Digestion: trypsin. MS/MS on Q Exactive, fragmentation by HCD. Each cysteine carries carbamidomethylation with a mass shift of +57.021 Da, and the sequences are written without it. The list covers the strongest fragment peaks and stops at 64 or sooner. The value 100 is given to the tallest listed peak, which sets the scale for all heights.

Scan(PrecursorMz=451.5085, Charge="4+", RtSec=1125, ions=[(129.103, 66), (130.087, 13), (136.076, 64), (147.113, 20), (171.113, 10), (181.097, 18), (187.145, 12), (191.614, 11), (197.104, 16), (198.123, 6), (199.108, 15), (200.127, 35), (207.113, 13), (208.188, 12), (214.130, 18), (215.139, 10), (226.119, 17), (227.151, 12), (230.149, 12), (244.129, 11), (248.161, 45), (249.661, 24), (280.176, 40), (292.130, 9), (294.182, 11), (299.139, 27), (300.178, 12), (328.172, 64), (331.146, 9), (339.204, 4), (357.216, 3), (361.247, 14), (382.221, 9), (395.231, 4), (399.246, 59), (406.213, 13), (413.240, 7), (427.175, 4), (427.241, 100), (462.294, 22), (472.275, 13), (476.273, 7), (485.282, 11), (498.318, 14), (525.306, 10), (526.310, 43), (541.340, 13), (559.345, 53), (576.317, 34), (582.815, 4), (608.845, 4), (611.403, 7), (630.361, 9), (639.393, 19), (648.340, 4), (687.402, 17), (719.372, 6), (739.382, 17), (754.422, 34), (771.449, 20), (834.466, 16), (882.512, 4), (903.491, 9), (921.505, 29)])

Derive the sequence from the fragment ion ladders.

The neutral mass of the precursor (m/z 451.5085, 4+) is 1802.005 Da.

From a start of water plus a proton (19.018), the y ions read from the C-terminal end:
y1 147.113: +128.095 = K
y2 248.161: +101.048 = T
y3 361.247: +113.086 = L/I
y4 462.294: +101.047 = T
y5 559.345: +97.051 = P
y(n) 687.402: +128.057 = possibly Q, or A + G
y(n) 834.466: +147.064 = F
y(n) 921.505: +87.039 = S
Remainder from the last y ion to MH+: 881.51 = a gap, left open

b ions read from the N-terminal end; the starting point is a proton (1.007):
b2 214.130: +213.123 = possibly G + R, or N + V
b3 328.172: +114.042 = N
b4 427.241: +99.069 = V
b5 526.310: +99.069 = V
b6 639.393: +113.083 = L/I
b7 754.422: +115.029 = D
b8 882.512: +128.090 = K

Putting the steps together: [213.123]NVVLDKSF[128.057]PTLTK. This is not a full sequence. I and L are not distinguished.

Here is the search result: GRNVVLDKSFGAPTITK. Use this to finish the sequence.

- GR: calculated 213.123, observed 213.123
- GA: calculated 128.059, observed 128.057
Calculated mass 1802.005 Da; observed 1802.005 Da.

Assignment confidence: 99%
Fragment ions:
129.103 y1-H2O
130.087 y1-NH3
147.113 y1
171.113 int PT-CO
181.097 int PT-H2O
187.145 int TI-CO
197.104 b2-NH3
199.108 int PT
214.130 b2
215.139 int TI
226.119 int GAP
230.149 y2-H2O
244.129 int DK
248.161 y2
280.176 y5^2
292.130 int SFG
300.178 a3
328.172 b3
357.216 int LDK
361.247 y3
399.246 a4
413.240 int PTIT
427.241 b4
462.294 y4
476.273 b9-H2O^2
485.282 b9^2
498.318 a5
525.306 y10^2
526.310 b5
541.340 y5-H2O
559.345 y5
582.815 y11^2
611.403 a6
630.361 y12-H2O^2
639.393 b6
687.402 y7
754.422 b7
834.466 y8
882.512 b8
903.491 y9-H2O
921.505 y9